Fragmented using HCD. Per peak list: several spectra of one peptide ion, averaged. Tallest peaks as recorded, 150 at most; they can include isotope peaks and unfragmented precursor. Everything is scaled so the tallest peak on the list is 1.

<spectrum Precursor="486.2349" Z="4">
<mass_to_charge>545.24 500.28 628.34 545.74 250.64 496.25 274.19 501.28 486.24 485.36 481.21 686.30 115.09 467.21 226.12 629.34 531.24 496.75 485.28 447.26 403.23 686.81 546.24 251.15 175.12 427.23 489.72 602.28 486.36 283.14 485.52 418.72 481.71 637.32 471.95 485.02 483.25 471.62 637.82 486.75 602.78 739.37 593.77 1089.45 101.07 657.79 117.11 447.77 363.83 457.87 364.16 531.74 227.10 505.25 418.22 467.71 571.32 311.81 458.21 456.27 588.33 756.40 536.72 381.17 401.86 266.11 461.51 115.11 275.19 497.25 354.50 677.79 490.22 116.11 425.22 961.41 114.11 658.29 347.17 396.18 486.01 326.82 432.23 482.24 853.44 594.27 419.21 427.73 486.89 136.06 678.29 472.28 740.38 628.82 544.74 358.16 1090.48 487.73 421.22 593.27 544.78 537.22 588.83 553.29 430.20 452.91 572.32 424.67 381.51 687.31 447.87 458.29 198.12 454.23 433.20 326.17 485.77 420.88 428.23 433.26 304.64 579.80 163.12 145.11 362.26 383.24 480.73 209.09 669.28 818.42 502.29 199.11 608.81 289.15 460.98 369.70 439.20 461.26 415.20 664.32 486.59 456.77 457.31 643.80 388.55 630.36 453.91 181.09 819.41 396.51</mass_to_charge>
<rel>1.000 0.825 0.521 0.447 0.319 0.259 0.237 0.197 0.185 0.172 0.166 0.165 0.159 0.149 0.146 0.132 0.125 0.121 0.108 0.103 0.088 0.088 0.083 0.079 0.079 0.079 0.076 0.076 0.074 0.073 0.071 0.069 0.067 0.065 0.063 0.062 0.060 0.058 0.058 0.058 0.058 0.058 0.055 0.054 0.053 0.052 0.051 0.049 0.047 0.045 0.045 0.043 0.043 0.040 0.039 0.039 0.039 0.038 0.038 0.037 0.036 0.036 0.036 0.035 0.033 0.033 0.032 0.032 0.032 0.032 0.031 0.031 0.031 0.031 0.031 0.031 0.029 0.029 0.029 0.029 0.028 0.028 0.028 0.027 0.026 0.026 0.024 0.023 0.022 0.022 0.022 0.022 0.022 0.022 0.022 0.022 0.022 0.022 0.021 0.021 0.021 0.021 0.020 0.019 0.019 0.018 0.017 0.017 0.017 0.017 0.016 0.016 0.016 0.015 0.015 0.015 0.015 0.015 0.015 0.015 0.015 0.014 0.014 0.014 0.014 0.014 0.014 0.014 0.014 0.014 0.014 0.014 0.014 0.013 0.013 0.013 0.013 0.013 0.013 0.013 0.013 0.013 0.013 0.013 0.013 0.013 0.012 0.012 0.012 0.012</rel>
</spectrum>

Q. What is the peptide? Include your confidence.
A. [iTRAQ4plex]-RRS[Phospho]S[Phospho]GLQPQGAPEVR - 99%

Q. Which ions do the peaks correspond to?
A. 175.12 (y1); 274.19 (y2); 403.23 (y3); 500.28 (y4); 250.64 (y4^2); 571.32 (y5); 628.34 (y6); 756.40 (y7); 853.44 (y8); 427.23 (y8^2); 457.31 (b2); 961.41 (b6); 481.21 (b6^2); 545.24 (b7^2); 363.83 (b7^3); 593.77 (b8^2); 396.18 (b8^3); 657.79 (b9^2); 686.30 (b10^2); 457.87 (b10^3); 483.25 (y4-NH3); 739.37 (y7-NH3); 369.70 (y7-H2O^2); 418.22 (y8-H2O^2); 418.72 (y8-NH3^2); 347.17 (b4-H3PO4^2); 432.23 (b6-H3PO4^2); 496.25 (b7-H3PO4^2); 637.32 (b10-H3PO4^2); 677.79 (b10-NH3^2); 198.12 (internal QP-CO); 199.11 (internal PE-CO); 209.09 (internal PE-H2O); 226.12 (internal QP); 227.10 (internal PE); 283.14 (internal PQG); 326.17 (internal PEV); 101.07 (Q immonium); 145.11 (whole tag); 114.11 (reporter ion); 115.11 (reporter ion); 116.11 (reporter ion); 117.11 (reporter ion); 251.15 (y4^2 iso1); 275.19 (y2 iso1); 364.16 (b7^3 iso1); 396.51 (b8^3 iso1); 419.21 (y8-NH3^2 iso1); 427.73 (y8^2 iso1); 428.23 (y8^2 iso2); 458.21 (b10^3 iso1); 481.71 (b6^2 iso1); 496.75 (b7-H3PO4^2 iso1); 497.25 (b7-H3PO4^2 iso2); 501.28 (y4 iso1); 502.29 (y4 iso2); 545.74 (b7^2 iso1); 546.24 (b7^2 iso2); 572.32 (y5 iso1); 594.27 (b8^2 iso1); 629.34 (y6 iso1); 630.36 (y6 iso2); 637.82 (b10-H3PO4^2 iso1); 658.29 (b9^2 iso1); 678.29 (b10-NH3^2 iso1); 686.81 (b10^2 iso1); 687.31 (b10^2 iso2); 740.38 (y7-NH3 iso1)

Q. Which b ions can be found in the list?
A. b2, b6, b7, b8, b9 and b10.

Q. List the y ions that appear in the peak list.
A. y1, y2, y3, y4, y5, y6, y7 and y8.